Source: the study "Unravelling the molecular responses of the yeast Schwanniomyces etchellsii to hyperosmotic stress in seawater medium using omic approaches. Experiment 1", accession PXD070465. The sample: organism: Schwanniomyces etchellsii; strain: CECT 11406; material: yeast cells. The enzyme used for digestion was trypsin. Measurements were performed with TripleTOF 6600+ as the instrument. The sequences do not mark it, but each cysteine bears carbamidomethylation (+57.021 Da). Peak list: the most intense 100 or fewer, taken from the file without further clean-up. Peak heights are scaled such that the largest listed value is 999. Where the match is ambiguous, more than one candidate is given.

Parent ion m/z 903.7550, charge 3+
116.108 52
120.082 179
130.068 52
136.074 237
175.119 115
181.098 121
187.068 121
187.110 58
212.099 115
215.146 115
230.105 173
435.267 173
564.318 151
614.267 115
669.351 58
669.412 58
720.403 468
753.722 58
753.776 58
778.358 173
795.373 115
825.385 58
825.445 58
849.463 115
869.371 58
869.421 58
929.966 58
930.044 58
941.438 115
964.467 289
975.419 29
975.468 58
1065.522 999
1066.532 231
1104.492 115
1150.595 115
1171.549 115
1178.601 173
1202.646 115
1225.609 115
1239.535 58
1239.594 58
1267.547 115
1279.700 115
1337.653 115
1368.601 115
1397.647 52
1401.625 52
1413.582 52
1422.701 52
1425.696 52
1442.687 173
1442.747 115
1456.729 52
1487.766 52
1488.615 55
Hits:
1. TQFSWQYYYYTLTDEGVEFLR - 99%
Mods: none | Mass error: -0.1 ppm | Backbone bonds with an ion: 11 of 20 | Neutral mass: 2708.243 Da
Peaks accounted for: [(1065.52, "y9"), (720.40, "y6"), (964.47, "y8"), (136.07, "imm(Y)"), (1066.53, "y9 M+1"), (120.08, "imm(F)"), (435.27, "y3"), (778.36, "b6"), (1178.60, "y10"), (564.32, "y4"), (175.12, "y1"), (849.46, "y7"), (1104.49, "b8"), (1267.55, "b9"), (1413.58, "b10-17"), (1425.70, "y12-17")]